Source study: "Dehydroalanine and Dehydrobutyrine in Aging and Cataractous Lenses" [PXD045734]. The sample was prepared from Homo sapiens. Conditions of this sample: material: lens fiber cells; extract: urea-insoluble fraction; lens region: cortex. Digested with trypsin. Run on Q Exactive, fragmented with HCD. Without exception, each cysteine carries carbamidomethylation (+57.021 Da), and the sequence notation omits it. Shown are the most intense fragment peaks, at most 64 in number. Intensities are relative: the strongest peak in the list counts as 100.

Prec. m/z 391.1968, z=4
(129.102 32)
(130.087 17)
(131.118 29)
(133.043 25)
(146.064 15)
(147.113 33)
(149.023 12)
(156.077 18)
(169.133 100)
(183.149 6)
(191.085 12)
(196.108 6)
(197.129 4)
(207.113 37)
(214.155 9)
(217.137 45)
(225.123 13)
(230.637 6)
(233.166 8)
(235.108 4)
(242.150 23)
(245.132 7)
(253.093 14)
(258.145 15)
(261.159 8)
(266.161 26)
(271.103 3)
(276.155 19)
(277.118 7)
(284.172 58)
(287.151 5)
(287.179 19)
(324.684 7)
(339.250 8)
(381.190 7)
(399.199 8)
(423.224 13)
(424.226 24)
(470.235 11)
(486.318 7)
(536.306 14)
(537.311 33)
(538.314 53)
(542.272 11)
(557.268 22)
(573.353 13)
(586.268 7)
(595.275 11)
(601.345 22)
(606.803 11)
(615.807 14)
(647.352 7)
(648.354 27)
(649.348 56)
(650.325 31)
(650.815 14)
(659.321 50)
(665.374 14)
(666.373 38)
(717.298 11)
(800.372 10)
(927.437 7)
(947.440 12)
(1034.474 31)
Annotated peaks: 147.113 [y1 +K], 284.172 [y2 +H], 399.199 [y3 +N[+0.9840]], 470.235 [y4 +A], 557.268 [y5 +S], 717.298 [y6 +C], 927.437 [y8 +PI], 542.272 [y9^2 +R], 615.807 [y10^2 +F], 659.321 [y11^2 +S], 245.132 [b2 +LM], 129.102 [y1-18], 130.087 [y1-17], 266.161 [y2-18], 381.190 [y3-18], 606.803 [y10-18^2], 650.815 [y11-17^2], 217.137 [a2], 133.043 [immonium C(cam)]
Leading candidate: LMSFRPICSAN[+0.9840]HK
Assignment confidence: 0.99
Mass error: +2.5 ppm
Matched intensity: 33%
Protein match: Beta-crystallin A3 (CRYBA1, P05813)
Protein positions: 110-122
Stretches of unproven order: L1-M2, P6-I7